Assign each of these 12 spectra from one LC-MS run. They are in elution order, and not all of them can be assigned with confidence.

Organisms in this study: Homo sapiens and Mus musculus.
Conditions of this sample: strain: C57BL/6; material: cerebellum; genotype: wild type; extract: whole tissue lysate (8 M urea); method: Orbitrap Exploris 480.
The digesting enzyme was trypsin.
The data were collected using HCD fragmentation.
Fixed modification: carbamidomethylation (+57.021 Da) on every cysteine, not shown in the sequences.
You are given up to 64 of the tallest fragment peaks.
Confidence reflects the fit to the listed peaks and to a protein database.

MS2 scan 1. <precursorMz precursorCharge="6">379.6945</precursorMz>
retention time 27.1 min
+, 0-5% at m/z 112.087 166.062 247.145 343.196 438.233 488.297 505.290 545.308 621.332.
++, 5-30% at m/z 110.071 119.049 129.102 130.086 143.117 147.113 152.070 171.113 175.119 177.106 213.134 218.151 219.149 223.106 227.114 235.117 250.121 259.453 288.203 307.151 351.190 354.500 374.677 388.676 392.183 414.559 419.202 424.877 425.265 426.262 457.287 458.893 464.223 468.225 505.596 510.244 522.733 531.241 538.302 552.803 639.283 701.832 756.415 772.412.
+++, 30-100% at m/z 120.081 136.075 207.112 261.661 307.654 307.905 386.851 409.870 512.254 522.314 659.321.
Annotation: nothing assigned
Candidates: unassigned

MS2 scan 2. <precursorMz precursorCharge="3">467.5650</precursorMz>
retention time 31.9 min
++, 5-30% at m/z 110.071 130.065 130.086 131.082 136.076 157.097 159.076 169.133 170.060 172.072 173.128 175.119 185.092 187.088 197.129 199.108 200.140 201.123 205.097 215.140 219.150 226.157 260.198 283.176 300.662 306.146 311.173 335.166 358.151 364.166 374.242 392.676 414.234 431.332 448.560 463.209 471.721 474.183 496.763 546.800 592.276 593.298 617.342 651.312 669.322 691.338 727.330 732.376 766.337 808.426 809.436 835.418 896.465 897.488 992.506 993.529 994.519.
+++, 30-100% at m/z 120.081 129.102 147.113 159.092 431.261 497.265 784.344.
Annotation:
y1-H2O: 129.10
y1-NH3: 130.09
GT-CO internal: 131.08
y1: 147.11
GT internal: 159.08
imm. W: 159.09
GN internal: 172.07
TL-H2O internal: 197.13
TL internal: 215.14
y2: 260.20
y5-NH3^2+: 300.66
b4-H2O: 311.17
b7^2+: 335.17
WGN internal: 358.15
y3: 374.24
b8^2+: 392.68
y4-NH3: 414.23
y4: 431.26
y12^3+: 448.56
y10^2+: 593.30
y5: 617.34
b7-H2O: 651.31
b7: 669.32
y6: 732.38
b8-H2O: 766.34
b8: 784.34
Candidates:
#1 GGTLKD[Dehydrated]DDWGNIK | outside chance
#2 GGTLKDD[Dehydrated]DWGNIK | outside chance
#3 GGT[Dehydrated]LKDDDWGNIK | outside chance

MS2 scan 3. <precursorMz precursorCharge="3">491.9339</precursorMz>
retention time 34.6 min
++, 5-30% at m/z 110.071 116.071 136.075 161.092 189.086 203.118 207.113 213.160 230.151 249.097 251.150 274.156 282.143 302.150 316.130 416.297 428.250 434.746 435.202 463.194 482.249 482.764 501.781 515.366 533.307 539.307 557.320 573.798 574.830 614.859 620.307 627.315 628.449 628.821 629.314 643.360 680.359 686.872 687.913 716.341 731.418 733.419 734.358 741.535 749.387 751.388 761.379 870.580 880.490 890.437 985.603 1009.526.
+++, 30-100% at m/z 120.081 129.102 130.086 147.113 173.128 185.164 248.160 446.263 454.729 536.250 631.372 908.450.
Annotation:
y1-H2O: 129.10
y1-NH3: 130.09
y1: 147.11
a2: 161.09
b2: 189.09
y3: 416.30
y4: 515.37
y5: 628.45
y11^2+: 643.36
y12^2+: 686.87
y6: 741.54
y7: 870.58
y8: 985.60
Candidates:
#1 TSGN[Deamidated]QDEILVIRK | favoured
#2 TSGNQ[Deamidated]DEILVIRK | outside chance

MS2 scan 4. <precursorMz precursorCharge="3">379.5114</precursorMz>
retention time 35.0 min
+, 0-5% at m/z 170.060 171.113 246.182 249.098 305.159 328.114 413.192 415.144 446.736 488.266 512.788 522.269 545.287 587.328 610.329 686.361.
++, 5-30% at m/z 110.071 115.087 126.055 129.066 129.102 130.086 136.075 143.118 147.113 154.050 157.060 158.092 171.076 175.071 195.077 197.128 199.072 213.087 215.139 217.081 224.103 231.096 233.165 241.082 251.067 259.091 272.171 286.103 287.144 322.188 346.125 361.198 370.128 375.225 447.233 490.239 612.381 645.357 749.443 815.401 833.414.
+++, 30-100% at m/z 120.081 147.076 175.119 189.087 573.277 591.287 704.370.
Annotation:
imm. F: 120.08
a2: 147.08
b2-H2O: 157.06
y1-NH3: 158.09
ES[Dehydrated]-CO internal: 171.08
b2: 175.07
y1: 175.12
SE-CO internal: 189.09
ES[Dehydrated] internal: 199.07
SE internal: 217.08
EE-CO internal: 231.10
EE-H2O internal: 241.08
EE internal: 259.09
b3-H2O: 286.10
y5-H2O^2+: 287.14
y2-NH3: 305.16
y2: 322.19
SEE-H2O internal: 328.11
SEE internal: 346.13
b4-H2O: 415.14
y5-H2O: 573.28
y5: 591.29
y6-H2O: 686.36
y6: 704.37
y7-H2O: 815.40
y7: 833.41
Candidates:
#1 SSEEIES[Dehydrated]AFR | uncertain
#2 SSEEIE[Dehydrated]SAFR | outside chance

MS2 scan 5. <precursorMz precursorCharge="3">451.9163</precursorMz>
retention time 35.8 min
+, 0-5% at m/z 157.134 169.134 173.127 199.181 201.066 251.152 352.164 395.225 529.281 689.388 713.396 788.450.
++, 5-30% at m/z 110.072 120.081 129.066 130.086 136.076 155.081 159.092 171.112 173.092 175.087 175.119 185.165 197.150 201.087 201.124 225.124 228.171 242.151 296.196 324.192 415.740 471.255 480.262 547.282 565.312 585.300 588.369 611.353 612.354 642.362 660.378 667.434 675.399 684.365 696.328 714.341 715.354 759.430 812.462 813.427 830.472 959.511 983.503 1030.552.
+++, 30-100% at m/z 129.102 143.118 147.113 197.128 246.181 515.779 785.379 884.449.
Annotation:
y1-H2O: 129.10
y1-NH3: 130.09
VA-CO internal: 143.12
y1: 147.11
VA internal: 171.11
AE-CO internal: 173.09
a2: 197.13
AE internal: 201.09
b2: 225.12
y2-H2O: 228.17
y2: 246.18
a3: 296.20
b3: 324.19
b4: 395.23
y7^2+: 415.74
y8-H2O^2+: 471.26
y8^2+: 480.26
y9^2+: 515.78
y10^2+: 565.31
y6: 759.43
y7-H2O: 812.46
y7: 830.47
y8: 959.51
y9: 1030.55
Candidates:
#1 [Glu->pyro-Glu]-EIVAEAERLDVK | favoured

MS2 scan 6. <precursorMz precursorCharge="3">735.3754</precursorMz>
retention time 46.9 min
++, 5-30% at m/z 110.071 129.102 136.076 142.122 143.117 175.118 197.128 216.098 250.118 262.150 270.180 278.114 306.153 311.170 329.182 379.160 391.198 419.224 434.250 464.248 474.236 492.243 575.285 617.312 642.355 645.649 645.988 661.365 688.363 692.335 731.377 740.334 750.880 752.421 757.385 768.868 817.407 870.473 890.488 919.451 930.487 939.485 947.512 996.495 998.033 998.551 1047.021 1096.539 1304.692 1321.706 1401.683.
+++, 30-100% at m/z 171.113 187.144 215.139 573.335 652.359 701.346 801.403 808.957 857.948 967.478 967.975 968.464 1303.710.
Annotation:
y1-H2O: 129.10
y12-H2O^2+: 692.34
y12^2+: 701.35
y14^2+: 801.40
y7: 817.41
y15^2+: 857.95
y12: 1401.68
Candidates:
#1 SIGETISLQVEVESRNSPEK picked at isotope +2 | uncertain

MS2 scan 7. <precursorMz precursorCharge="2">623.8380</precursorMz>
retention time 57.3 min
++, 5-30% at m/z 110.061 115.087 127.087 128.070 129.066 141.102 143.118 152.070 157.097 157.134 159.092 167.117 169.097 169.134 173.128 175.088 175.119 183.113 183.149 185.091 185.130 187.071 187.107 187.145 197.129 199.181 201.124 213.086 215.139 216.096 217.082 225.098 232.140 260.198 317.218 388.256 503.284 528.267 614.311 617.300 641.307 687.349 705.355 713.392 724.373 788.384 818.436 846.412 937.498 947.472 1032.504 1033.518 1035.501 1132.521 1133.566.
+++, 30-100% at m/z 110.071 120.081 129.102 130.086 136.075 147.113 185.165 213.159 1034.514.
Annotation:
y1-H2O: 129.10
y1-NH3: 130.09
y1: 147.11
imm. W: 159.09
a2: 185.17
b2: 213.16
y2: 260.20
y3: 317.22
y4: 388.26
y5: 503.28
y6-H2O: 687.35
y6: 705.36
y7: 818.44
y8: 947.47
y9: 1034.51
y10: 1133.57
Candidates:
#1 LVSELW[Oxidation]DAGIK | probable

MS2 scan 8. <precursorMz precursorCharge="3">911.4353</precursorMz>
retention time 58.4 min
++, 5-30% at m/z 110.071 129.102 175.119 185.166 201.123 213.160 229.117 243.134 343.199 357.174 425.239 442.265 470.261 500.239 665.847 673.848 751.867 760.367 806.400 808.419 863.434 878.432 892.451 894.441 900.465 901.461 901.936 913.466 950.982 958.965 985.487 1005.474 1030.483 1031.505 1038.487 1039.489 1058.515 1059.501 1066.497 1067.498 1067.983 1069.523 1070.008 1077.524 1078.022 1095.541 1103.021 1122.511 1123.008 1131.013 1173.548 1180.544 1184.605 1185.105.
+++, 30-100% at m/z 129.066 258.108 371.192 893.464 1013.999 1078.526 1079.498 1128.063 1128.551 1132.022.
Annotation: nothing assigned
Candidates: none found

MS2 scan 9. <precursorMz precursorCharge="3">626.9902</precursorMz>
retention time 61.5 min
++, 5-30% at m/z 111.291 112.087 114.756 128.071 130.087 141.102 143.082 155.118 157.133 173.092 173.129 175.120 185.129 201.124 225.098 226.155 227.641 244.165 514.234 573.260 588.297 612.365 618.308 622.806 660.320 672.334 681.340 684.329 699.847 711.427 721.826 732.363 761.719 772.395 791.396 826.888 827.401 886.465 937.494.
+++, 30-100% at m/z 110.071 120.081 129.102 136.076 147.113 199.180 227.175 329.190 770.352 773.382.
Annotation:
imm. H: 110.07
imm. R-NH3: 112.09
TV-CO internal: 173.13
y1: 175.12
a2: 199.18
TV internal: 201.12
b2: 227.18
y3: 329.19
y5: 573.26
y6: 672.33
y12^2+: 721.83
y13^2+: 770.35
y7: 773.38
y14^2+: 826.89
y8: 886.47
Candidates:
#1 LLLPGW[Oxidation]CHLTVEDGPR | uncertain
#2 LLLPGWCH[Oxidation]LTVEDGPR | outside chance
#3 LLLP[Oxidation]GWCHLTVEDGPR | outside chance

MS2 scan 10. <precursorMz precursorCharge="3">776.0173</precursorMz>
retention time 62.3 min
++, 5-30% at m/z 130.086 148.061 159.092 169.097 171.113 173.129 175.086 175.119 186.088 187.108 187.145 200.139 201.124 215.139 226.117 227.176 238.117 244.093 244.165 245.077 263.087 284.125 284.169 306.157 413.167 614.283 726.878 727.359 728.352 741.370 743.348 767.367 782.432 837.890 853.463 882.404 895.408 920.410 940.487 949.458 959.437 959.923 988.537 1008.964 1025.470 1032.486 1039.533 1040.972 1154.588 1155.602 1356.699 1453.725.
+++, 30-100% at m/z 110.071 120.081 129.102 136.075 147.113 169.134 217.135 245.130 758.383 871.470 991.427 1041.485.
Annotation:
imm. F: 120.08
y1-H2O: 129.10
y1-NH3: 130.09
y1: 147.11
a2: 217.14
b2: 245.13
y6: 741.37
y15^2+: 882.40
y17-CH4SO^2+: 959.44
y17^2+: 991.43
y18-CH4SO^2+: 1008.96
y18^2+: 1040.97
Candidates:
#1 LMVSMLDRDMSGTM[Oxidation]GFNEFK picked at isotope +1 | outside chance
#2 LMVSMLDRDM[Oxidation]SGTMGFNEFK picked at isotope +1 | outside chance

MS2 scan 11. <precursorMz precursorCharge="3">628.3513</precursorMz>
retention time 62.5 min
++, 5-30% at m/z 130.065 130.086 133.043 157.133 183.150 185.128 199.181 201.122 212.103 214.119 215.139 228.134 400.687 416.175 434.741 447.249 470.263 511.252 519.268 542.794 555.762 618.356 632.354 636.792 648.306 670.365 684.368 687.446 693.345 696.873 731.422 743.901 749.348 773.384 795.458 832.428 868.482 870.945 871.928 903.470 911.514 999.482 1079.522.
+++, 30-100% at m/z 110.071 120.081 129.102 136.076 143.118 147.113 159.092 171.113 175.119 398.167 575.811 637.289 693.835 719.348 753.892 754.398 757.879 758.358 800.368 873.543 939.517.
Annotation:
imm. F: 120.08
y1-H2O: 129.10
y1-NH3: 130.09
y1: 147.11
b7^2+: 400.69
y6: 687.45
b7: 800.37
y8: 873.54
b10-H2O: 1079.52
Candidates:
#1 [Glu->pyro-Glu]-EFGDRVNPLSVLEAVKK | outside chance

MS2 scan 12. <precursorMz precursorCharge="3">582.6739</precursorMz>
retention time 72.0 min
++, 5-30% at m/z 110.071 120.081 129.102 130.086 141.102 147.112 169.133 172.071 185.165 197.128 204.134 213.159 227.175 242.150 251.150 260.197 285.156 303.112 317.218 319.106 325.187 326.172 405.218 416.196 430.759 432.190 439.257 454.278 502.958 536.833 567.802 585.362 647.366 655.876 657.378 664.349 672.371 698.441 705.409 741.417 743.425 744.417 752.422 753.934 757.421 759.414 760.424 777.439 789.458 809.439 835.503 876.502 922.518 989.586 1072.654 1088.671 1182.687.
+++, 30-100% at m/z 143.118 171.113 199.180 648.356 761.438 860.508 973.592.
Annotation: nothing assigned
Candidates: unassigned